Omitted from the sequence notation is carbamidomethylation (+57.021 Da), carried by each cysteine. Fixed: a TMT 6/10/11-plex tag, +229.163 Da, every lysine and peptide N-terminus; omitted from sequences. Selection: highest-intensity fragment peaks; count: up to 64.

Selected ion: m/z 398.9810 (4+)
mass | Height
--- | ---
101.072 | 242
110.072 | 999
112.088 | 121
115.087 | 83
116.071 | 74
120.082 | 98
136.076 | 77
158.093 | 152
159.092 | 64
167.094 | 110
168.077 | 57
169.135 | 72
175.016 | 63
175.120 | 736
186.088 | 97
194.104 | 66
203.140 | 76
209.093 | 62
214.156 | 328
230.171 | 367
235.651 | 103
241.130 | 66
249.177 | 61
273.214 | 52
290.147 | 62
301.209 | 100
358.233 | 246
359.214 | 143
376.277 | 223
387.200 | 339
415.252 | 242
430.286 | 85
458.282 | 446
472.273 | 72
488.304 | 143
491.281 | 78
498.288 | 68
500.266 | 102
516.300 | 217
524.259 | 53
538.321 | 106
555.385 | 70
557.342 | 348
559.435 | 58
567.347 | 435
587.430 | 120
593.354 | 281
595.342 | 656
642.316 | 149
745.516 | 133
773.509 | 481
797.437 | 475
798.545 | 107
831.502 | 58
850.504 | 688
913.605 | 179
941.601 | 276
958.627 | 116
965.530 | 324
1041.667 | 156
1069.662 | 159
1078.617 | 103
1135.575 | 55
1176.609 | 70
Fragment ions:
y1	175.12
y2	290.15
y3	387.20
y3 2+	194.10
y4	524.26
b1	587.43
b2	773.51
b4	941.60
b5	1069.66
y1-NH3	158.09
a1	559.44
a2	745.52
a4	913.61
a5	1041.67
immonium Q	101.07
immonium H	110.07
immonium R-NH3	112.09
immonium W	159.09
intact tag	230.17
Shortlist:
1) KWPAQHPDR, 0.99
Elemental formula: C67[13C]8H115N19[15N]2O17
Calculated monoisotopic mass: 1591.8989 Da
Precursor error: -2.5 ppm
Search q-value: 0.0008
Organism: Cupriavidus necator
Order not fixed by the main ion series: P3-A4

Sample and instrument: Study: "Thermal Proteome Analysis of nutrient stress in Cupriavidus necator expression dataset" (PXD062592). The material is from Cupriavidus necator H16. Sample details: strain: H16; material: cells. Proteolysis was carried out with trypsin. The measurements were made on Q Exactive. Fragments with a clear isotope pattern were recalculated as singly charged ions.